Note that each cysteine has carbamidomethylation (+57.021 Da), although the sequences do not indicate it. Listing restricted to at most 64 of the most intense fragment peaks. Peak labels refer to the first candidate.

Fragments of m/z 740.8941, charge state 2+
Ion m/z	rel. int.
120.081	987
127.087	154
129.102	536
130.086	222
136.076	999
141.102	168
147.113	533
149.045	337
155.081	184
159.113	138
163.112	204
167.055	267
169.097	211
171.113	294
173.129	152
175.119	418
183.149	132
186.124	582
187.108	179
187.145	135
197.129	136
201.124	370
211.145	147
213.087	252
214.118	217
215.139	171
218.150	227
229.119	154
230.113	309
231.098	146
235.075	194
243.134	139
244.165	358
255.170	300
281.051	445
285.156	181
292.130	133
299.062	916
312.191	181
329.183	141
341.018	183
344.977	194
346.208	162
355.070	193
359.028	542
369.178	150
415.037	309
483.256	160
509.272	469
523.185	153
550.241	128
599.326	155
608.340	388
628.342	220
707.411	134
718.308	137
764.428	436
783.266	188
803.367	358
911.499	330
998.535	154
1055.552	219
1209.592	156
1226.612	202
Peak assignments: 147.113 [y1] | 218.150 [y2] | 346.208 [y3] | 509.272 [y4] | 608.340 [y5] | 707.411 [y6] | 764.428 [y7] | 911.499 [y8] | 998.535 [y9] | 1055.552 [y10] | 1226.612 [y12] | 255.170 [b2] | 312.191 [b3] | 483.256 [b5] | 129.102 [y1-H2O] | 130.086 [y1-NH3] | 201.124 [y2-NH3] | 329.183 [y3-NH3] | 1209.592 [y12-NH3] | 285.156 [int(IGN)] | 292.130 [int(GSF)] | 120.081 [F immonium] | 136.076 [Y immonium]
Putative peptide: (ac)-VIGNGSFGVVYQAK, fairly high, 85%; another sequence or form, very low, 15%
Molecular formula: C68H105N17O20
Precursor mass error: +1.0 ppm
Explained intensity: 43%
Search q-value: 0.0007
Species: Homo sapiens
Stretches of unproven order: V1-I2

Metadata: Organism of origin: Homo sapiens. The study asks how acute myeloid leukemia cells become resistant to venetoclax and gilteritinib, with RAS pathway stimulation as the suspected cause. Kinome profiling by multiplexed kinase inhibitor bead enrichment compared MOLM-14 cells with wild type or G12C-mutant NRAS, either treatment-naive or venetoclax resistant. Conditions of this sample: strain: MOLM-14; material: cells; genotype: NRAS G12C; extract: multiplexed kinase inhibitor bead enrichment. The peptides come from proteins digested with trypsin. Instrument and fragmentation method: Q Exactive HF, HCD.